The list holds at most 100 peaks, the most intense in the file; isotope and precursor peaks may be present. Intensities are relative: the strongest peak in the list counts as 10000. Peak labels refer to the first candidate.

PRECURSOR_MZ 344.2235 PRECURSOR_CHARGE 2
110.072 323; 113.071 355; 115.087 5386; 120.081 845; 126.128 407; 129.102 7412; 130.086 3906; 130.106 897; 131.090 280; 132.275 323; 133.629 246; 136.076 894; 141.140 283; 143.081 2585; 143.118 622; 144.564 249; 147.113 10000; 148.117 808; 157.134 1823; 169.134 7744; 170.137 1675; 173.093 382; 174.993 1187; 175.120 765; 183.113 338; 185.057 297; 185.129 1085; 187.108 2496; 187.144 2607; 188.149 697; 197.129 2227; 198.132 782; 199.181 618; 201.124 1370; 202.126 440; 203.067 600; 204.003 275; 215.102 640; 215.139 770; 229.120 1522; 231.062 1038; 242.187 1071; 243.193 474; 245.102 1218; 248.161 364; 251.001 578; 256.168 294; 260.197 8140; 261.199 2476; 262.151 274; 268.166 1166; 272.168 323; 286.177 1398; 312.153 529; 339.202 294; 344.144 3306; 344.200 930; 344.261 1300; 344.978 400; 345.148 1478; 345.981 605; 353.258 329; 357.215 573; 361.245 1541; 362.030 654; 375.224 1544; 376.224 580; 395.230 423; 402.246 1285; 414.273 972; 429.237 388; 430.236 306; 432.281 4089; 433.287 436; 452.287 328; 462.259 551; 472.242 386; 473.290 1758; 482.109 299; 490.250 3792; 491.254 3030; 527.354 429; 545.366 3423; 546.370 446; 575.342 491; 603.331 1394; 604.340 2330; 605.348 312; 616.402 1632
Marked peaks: y1 (147.113); y2 (260.197); y1-18 (129.102); a2 (115.087); y4 (432.281); y1-17 (130.086); y5 (545.366); b2 (143.081); y2 iso1 (261.199); y6 (616.402); y3 (361.245); int IAT (286.177); int IAT-18 (268.166); y2-18 (242.187); y4-18 (414.273); y1-18 iso1 (130.106); y1 iso1 (148.117); int AIAT (357.215); y5 iso1 (546.370); y4 iso1 (433.287); y5-18 (527.354); b3 (256.168); y1-17 iso1 (131.090)
Possible identities: {"AAIATIK": "99%"}
Formula: C31H58N8O9; Theoretical neutral mass: 686.4327 Da; Error: -0.3 ppm; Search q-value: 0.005; Neutral mass: 686.432 Da

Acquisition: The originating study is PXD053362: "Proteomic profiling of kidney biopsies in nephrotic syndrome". This sample is of Homo sapiens origin. Kidney biopsies from children and adults with idiopathic nephrotic syndrome, classified as minimal change disease or focal segmental glomerulosclerosis across three age groups, were laser-microdissected into glomeruli and tubulointerstitium and analysed by label-free proteomics. The aim was to find proteomic patterns related to histological pattern and age. Proteolytic enzyme: trypsin. The spectra come from Orbitrap Exploris 480, and fragmentation was by HCD.